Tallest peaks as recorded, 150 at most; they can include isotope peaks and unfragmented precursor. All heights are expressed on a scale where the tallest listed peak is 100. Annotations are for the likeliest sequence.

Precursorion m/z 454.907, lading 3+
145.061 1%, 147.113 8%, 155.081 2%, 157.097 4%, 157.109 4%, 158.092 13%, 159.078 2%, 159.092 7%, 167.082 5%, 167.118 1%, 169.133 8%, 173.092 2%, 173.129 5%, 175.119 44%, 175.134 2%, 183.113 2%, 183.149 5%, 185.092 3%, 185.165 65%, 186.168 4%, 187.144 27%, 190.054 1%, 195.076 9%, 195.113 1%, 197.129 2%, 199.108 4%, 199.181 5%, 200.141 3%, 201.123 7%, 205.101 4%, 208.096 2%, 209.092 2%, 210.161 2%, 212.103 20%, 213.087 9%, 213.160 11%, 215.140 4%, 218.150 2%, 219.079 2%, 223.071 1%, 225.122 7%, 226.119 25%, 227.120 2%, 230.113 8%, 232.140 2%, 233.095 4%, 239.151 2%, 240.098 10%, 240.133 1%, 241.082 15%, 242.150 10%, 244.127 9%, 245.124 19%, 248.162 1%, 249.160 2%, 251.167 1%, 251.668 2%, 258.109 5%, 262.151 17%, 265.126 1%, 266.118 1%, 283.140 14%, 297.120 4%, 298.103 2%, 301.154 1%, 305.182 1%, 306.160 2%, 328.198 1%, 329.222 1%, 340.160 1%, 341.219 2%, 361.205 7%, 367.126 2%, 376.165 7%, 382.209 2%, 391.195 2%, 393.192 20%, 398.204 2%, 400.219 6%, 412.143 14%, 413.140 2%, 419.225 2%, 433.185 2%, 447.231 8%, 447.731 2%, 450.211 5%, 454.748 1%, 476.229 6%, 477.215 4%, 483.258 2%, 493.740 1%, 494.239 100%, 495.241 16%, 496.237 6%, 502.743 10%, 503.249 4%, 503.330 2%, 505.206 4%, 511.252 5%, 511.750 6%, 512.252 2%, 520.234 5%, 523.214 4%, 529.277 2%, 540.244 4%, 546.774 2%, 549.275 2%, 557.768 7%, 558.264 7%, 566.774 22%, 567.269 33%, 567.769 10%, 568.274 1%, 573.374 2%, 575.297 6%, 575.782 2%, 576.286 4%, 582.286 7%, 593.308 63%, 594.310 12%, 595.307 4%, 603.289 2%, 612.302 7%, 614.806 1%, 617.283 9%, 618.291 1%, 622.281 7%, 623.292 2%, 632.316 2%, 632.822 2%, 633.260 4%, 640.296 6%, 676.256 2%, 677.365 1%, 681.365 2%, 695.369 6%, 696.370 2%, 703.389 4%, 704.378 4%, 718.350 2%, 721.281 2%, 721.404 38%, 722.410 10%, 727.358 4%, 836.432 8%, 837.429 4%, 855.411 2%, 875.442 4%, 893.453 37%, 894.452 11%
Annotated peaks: 175.119 is y1; 262.151 is y2; 393.192 is y3; 494.239 is y4; 593.308 is y5; 721.404 is y6; 361.205 is y6^2+; 836.432 is y7; 893.453 is y8; 447.231 is y8^2+; 511.750 is y9^2+; 575.782 is y10^2+; 632.316 is y11^2+; 213.160 is b2; 341.219 is b3; 157.109 is y1-H2O; 158.092 is y1-NH3; 245.124 is y2-NH3; 376.165 is y3-NH3; 476.229 is y4-H2O; 477.215 is y4-NH3; 575.297 is y5-H2O; 576.286 is y5-NH3; 703.389 is y6-H2O; 704.378 is y6-NH3; 875.442 is y8-H2O; 502.743 is y9-H2O^2+; 566.774 is y10-H2O^2+; 567.269 is y10-NH3^2+; 185.165 is a2; 173.129 is int VT-CO; 183.113 is int VT-H2O; 201.123 is int VT; 205.101 is int TM-CO; 219.079 is int MS; 230.113 is int QE-CO; 233.095 is int TM; 240.098 is int QE-H2O; 242.150 is int LQ; 244.127 is int DK; 258.109 is int QE; 400.219 is int GDKV; 186.168 is a2 isotope; 447.731 is y8^2+ isotope; 495.241 is y4 isotope; 503.249 is y9-H2O^2+ isotope; 512.252 is y9^2+ isotope; 567.769 is y10-NH3^2+ isotope; 568.274 is y10-NH3^2+ 2nd isotope; 594.310 is y5 isotope; 632.822 is y11^2+ isotope; 722.410 is y6 isotope; 837.429 is y7 isotope; 894.452 is y8 isotope
Possible identities: {"VLQEGDKVTMSR": "99%"}
Formula: C56H99N17O20S; Calculated mass: 1361.6973 Da; Matched intensity: 64%; Cleavages seen: 11 of 11; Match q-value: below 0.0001; Measured neutral mass: 1361.699 Da

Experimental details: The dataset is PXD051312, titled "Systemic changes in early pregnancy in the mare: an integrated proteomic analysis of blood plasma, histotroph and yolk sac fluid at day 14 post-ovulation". The sample under study is from Equus caballus. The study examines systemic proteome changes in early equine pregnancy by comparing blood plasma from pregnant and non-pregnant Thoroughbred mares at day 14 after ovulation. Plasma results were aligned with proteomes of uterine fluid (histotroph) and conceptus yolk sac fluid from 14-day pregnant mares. Digestion: trypsin. Dissociation method: HCD.